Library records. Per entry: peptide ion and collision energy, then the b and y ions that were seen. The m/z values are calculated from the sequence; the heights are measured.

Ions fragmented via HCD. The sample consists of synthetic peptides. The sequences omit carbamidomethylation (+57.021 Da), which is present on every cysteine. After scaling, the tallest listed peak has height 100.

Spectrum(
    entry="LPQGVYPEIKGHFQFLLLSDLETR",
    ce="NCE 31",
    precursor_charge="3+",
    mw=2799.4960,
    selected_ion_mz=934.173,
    peak_list=[(175.119, 20, "y1"), (211.144, 43, "b2"), (276.167, 53, "y2"), (339.203, 27, "b3"), (396.224, 45, "b4"), (405.209, 12, "y3"), (495.293, 63, "b5"), (518.293, 61, "y4"), (633.320, 18, "y5"), (658.356, 35, "b6"), (660.359, 12, "b12^2+"), (720.352, 62, "y6"), (809.933, 10, "y13^2+"), (833.436, 68, "y7"), (838.444, 15, "y14^2+"), (871.457, 23, "b15^2+"), (884.451, 8, "b8"), (902.491, 25, "y15^2+"), (927.999, 16, "b16^2+"), (946.520, 67, "y8"), (959.033, 17, "y16^2+"), (984.541, 8, "b17^2+"), (1023.555, 11, "y17^2+"), (1059.604, 40, "y9"), (1072.081, 100, "y18^2+"), (1153.613, 53, "y19^2+"), (1206.673, 40, "y10"), (1231.658, 40, "y21^2+"), (1295.687, 9, "y22^2+"), (1334.731, 26, "y11"), (1481.800, 24, "y12"), (1618.859, 10, "y13"), (1675.880, 14, "y14")]
)

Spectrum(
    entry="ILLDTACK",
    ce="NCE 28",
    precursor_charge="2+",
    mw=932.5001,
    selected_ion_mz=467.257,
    peak_list=[(147.113, 1, "y1"), (227.175, 34, "b2"), (307.143, 10, "y2"), (340.259, 1, "b3"), (354.173, 1, "y6^2+"), (378.181, 4, "y3"), (410.715, 2, "y7^2+"), (455.286, 1, "b4"), (479.228, 15, "y4"), (556.334, 1, "b5"), (594.255, 24, "y5"), (707.339, 100, "y6"), (820.423, 26, "y7")]
)

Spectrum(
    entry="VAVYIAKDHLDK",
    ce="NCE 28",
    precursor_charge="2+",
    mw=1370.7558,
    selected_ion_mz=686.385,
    peak_list=[(147.113, 16, "y1"), (171.113, 55, "b2"), (262.140, 31, "y2"), (270.181, 61, "b3"), (375.224, 11, "y3"), (433.245, 36, "b4"), (470.267, 13, "y8^2+"), (499.277, 2, "b9^2+"), (512.283, 30, "y4"), (546.329, 14, "b5"), (551.798, 73, "y9^2+"), (601.332, 87, "y10^2+"), (613.332, 33, "b11^2+"), (617.366, 7, "b6"), (627.310, 27, "y5"), (636.851, 40, "y11^2+"), (755.405, 32, "y6"), (826.442, 100, "y7"), (860.488, 17, "b8"), (939.526, 76, "y8"), (997.547, 8, "b9"), (1102.589, 74, "y9"), (1110.631, 14, "b10"), (1201.658, 20, "y10"), (1225.658, 10, "b11"), (1272.695, 3, "y11")]
)

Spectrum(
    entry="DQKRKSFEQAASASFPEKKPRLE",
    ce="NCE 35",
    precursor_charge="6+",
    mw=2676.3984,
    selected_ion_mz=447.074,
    peak_list=[(148.060, 10, "y1"), (244.093, 5, "b2"), (257.653, 1, "y4^2+"), (261.145, 2, "y2"), (321.700, 1, "y5^2+"), (332.866, 17, "y8^3+"), (340.514, 2, "b8^3+"), (381.889, 2, "y9^3+"), (383.200, 3, "b9^3+"), (385.748, 11, "y6^2+"), (406.879, 2, "b10^3+"), (417.246, 2, "y3"), (430.558, 1, "b11^3+"), (434.579, 1, "y11^3+"), (445.746, 3, "b7^2+"), (450.269, 6, "y7^2+"), (459.569, 2, "b12^3+"), (463.589, 2, "y12^3+"), (487.268, 5, "y13^3+"), (498.795, 100, "y8^2+"), (510.267, 11, "b8^2+"), (512.258, 2, "b14^3+"), (514.298, 42, "y4"), (528.289, 2, "b4"), (572.330, 12, "y9^2+"), (574.296, 14, "b9^2+"), (609.815, 17, "b10^2+"), (615.846, 21, "y10^2+"), (642.393, 18, "y5"), (645.333, 9, "b11^2+"), (651.364, 11, "y11^2+"), (656.384, 1, "b5"), (688.849, 8, "b12^2+"), (694.880, 10, "y12^2+"), (724.368, 6, "b13^2+"), (730.399, 1, "y13^2+"), (770.488, 16, "y6"), (899.531, 7, "y7"), (996.584, 7, "y8")]
)

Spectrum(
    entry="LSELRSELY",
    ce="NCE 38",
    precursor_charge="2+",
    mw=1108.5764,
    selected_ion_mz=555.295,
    peak_list=[(182.081, 63, "y1"), (201.123, 13, "b2"), (295.165, 12, "y2"), (330.166, 6, "b3"), (599.351, 13, "b5"), (667.341, 12, "y5"), (686.383, 3, "b6"), (780.425, 38, "y6"), (815.426, 97, "b7"), (909.468, 52, "y7"), (928.510, 17, "b8"), (996.500, 100, "y8")]
)

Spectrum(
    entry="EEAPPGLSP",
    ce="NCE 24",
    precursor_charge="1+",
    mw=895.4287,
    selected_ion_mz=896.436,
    peak_list=[(470.261, 8, "y5"), (567.314, 100, "y6"), (638.351, 13, "y7"), (694.341, 44, "b7"), (781.373, 39, "b8")]
)

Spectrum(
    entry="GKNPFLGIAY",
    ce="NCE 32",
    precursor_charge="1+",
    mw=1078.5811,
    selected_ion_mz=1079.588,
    peak_list=[(186.124, 34, "b2"), (253.118, 15, "y2"), (300.167, 29, "b3"), (536.308, 13, "y5"), (544.288, 43, "b5"), (657.372, 91, "b6"), (714.393, 45, "b7"), (780.429, 95, "y7"), (827.477, 100, "b8"), (898.515, 46, "b9")]
)